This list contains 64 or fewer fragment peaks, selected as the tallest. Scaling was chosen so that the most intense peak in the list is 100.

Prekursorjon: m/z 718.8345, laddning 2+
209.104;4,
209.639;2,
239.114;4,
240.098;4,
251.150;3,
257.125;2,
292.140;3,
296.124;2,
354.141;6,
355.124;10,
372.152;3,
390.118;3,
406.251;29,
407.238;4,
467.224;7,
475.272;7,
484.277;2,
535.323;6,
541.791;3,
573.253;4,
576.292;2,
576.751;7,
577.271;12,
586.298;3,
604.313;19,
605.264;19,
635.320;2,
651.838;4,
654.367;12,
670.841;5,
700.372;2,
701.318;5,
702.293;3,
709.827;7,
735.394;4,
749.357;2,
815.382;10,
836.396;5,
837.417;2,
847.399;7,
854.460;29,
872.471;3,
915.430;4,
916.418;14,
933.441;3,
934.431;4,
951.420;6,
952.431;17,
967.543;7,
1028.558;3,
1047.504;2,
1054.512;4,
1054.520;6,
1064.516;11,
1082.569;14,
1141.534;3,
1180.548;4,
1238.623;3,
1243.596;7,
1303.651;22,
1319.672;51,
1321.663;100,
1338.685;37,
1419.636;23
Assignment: QQDLHLES(+79.97)PQR(+6.02)
Estimated confidence: 99%
Close rivals: n/a
Formula: C50[13C]6H92N19O23P
Matched intensity: 37%
Backbone bonds with an ion: 7 of 10
Source protein: Coiled-coil domain-containing protein 86 (CCDC86, Q9H6F5)
Position in protein: 95-105
Organism: Homo sapiens
Precursor neutral mass: 1435.654 Da
Stretches of unproven order: P9-R11
Peak labels: y7-H3PO4 at 854.460; y3 at 406.251; b5-NH3 at 605.264; y5-H3PO4 at 604.313; y7 at 952.431; y9-H3PO4 at 1082.569; y6 at 815.382; b3-NH3 at 355.124; y8-H3PO4 at 967.543; y4-H3PO4 at 475.272; b7-NH3 at 847.399; b4-H2O at 467.224; prec-H2O^2+ at 709.827; b3-H2O at 354.141; y4 at 573.253; b2-NH3 at 240.098; y9 at 1180.548; y7-H2O at 934.431; b2-H2O at 239.114; b8-H3PO4 at 933.441; b3 at 372.152; y9-H3PO4^2+ at 541.791; y5 at 702.293; y8-H2O at 1047.504; b2 at 257.125; y8-H3PO4^2+ at 484.277

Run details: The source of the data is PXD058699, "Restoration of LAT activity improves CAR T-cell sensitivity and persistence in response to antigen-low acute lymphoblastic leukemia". Taxon: Homo sapiens. Protein cleavage by trypsin. Instrument for these spectra: Q Exactive HF-X. The peak lists were processed by MaxQuant, which moves fragments of known charge to their 1+ m/z.